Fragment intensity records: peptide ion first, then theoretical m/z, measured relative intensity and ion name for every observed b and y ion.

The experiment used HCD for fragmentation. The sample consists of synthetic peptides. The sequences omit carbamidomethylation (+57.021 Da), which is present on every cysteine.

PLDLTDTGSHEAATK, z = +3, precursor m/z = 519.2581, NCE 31
147.113;39 "y1"
211.144;45 "b2"
248.160;15 "y2"
319.198;9 "y3"
326.171;41 "b3"
328.672;13 "y6²⁺"
372.188;14 "y7²⁺"
390.235;12 "y4"
400.698;15 "y8²⁺"
439.255;11 "b4"
451.222;66 "y9²⁺"
508.736;20 "y10²⁺"
540.303;5 "b5"
559.260;65 "y11²⁺"
583.770;6 "b11²⁺"
615.802;39 "y12²⁺"
619.288;6 "b12²⁺"
654.807;8 "b13²⁺"
655.330;25 "b6"
656.336;22 "y6"
673.315;100 "y13²⁺"
729.857;54 "y14²⁺"
743.368;11 "y7"
800.390;31 "y8"
901.437;21 "y9"
1016.464;17 "y10"
1117.512;22 "y11"

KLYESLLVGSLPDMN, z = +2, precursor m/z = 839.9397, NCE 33
133.061;46 "y1"
242.186;5 "b2"
264.101;53 "y2"
379.128;10 "y3"
405.250;6 "b3"
476.181;100 "y4"
534.292;7 "b4"
589.265;8 "y5"
621.324;6 "b5"
734.408;24 "b6"
847.492;26 "b7"

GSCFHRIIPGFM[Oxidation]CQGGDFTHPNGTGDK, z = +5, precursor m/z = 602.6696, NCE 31
145.061;5 "b2"
147.113;34 "y1"
262.140;5 "y2"
295.113;3 "b5²⁺"
305.091;4 "b3"
319.161;8 "y3"
344.667;11 "y7²⁺"
373.164;14 "b6²⁺"
413.196;15 "y8²⁺"
420.209;6 "y4"
429.706;27 "b7²⁺"
463.720;11 "y9²⁺"
473.894;9 "b12³⁺"
477.230;16 "y5"
486.248;55 "b8²⁺"
534.774;7 "b9²⁺"
537.254;21 "y10²⁺"
563.285;82 "b10²⁺"
589.219;4 "b5"
591.273;16 "y6"
594.768;15 "y11²⁺"
636.819;100 "b11²⁺"
651.789;92 "y13²⁺"
680.284;8 "y19³⁺"
688.326;89 "y7"
710.337;33 "b12²⁺"
715.818;6 "y14²⁺"
790.352;10 "b13²⁺"
795.834;8 "y15²⁺"
825.385;15 "y8"
858.404;7 "b7"
926.433;7 "y9"
971.488;40 "b8"
1073.501;5 "y10"